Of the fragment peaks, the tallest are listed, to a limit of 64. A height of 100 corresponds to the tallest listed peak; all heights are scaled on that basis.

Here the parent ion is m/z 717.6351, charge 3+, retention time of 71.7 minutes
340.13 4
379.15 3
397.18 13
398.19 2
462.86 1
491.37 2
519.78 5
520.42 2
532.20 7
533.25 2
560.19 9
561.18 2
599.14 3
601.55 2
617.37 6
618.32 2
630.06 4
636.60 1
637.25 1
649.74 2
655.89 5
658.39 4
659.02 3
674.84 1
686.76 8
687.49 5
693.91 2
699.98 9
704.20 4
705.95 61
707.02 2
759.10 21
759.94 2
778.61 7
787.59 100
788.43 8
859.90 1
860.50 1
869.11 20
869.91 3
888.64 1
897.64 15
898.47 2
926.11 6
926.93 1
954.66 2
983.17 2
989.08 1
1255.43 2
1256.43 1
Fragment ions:
340.13	b_5-H2O+
397.18	b_6-H2O+
398.19	b_6-H2O+ isotope
560.19	b_7-H2O+
561.18	b_7-H2O+ isotope
601.55	y_12++
617.37	b_8-H2O+
618.32	b_8-H2O+ isotope
630.06	y_13++
655.89	y_23+++
658.39	y_14++
686.76	y_15++
704.20	b_9-H2O+
759.10	y_17++
787.59	y_18++
869.11	y_19++
897.64	y_20++
926.11	y_21++
954.66	y_22++
983.17	y_23++
Possible identities:
- EGGGGGYGSGGGGYGGGGYGGSRDR 0.99
Mods: none; Formula: C86H123N31O35; Theoretical neutral mass: 2149.8798 Da; Intensity explained: 62%; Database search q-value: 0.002; Protein: RRM domain-containing protein (KIW84_074274, A0A9D5A092); Neutral mass: 2149.883 Da; Residues whose order the peaks leave open: E1-G2, S9-G10, Y14-R25

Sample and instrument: Sample species: Lathyrus oleraceus. Sample conditions: strain: k-8274 (cv. Vendevil, highly responsive); material: root; treatment: Rhizobium leguminosarum bv. viciae RCAM 1026 + arbuscular mycorrhizal fungi; time: 4 weeks growth; medium: non-sterile soil. Proteins were digested with trypsin. Fragmentation by CID; spectra measured on LTQ Orbitrap. Low-resolution MS/MS; allow 0.5 m/z on fragment masses.